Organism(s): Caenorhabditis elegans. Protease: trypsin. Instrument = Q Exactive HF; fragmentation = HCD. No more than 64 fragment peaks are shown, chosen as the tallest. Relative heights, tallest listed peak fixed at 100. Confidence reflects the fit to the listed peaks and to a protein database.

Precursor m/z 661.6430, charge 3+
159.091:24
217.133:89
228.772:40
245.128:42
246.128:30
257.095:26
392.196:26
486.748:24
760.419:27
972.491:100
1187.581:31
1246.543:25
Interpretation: LC[Carbamidomethyl]PFFMTNPDSLHTFR, 60% or something unlisted, 40%
Precursor neutral mass: 1981.907 Da
Assignments: 760.419 y(6), 972.491 y(8), 486.748 y(8)++, 1187.581 y(10), 246.128 a(2), 217.133 PF-CO internal, 245.128 PF internal, 392.196 PFF internal